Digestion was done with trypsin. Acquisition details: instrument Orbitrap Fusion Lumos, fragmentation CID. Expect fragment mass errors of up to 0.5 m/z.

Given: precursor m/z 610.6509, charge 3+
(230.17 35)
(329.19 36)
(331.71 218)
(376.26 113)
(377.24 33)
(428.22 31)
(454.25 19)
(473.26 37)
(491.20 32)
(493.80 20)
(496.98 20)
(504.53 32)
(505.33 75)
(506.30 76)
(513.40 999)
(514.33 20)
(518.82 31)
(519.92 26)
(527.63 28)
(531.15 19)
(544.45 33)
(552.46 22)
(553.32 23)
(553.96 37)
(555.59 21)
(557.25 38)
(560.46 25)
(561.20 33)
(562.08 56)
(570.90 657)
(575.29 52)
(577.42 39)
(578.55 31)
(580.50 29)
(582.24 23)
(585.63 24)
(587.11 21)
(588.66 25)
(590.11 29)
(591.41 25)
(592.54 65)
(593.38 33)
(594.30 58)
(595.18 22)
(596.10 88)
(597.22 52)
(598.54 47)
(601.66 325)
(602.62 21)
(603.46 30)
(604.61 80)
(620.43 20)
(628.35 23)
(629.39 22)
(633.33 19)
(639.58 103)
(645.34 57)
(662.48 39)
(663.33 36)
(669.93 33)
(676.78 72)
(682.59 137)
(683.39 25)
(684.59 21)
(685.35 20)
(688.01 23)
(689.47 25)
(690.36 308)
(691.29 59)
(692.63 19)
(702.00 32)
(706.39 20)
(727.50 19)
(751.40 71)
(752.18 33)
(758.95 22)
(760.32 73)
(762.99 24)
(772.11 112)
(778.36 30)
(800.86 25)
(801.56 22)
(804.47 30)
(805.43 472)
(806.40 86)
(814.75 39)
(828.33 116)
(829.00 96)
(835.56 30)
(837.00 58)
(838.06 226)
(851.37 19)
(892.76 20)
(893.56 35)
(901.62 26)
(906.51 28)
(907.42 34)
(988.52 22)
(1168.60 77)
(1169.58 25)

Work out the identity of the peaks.
329.19	b1
331.71	y5++
428.22	b2
506.30	y4
513.40	y8++
570.90	y9++
575.29	b3
604.61	prec-H2O+++
690.36	b4
691.29	b4 13C
772.11	b11++
805.43	b5
806.40	b5 13C
828.33	b12++
1168.60	b8
1169.58	b8 13C

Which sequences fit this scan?
(+229.16)-VVFDDTFDRSMLR
Probability: 99%

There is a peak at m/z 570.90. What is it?
m/z 570.90: y9++, the last 9 residues (DTFDRSMLR), charge 2+.

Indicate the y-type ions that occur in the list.
y4, y5, y8 and y9.

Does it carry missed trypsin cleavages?
The chain stayed uncut after R9, which makes 1.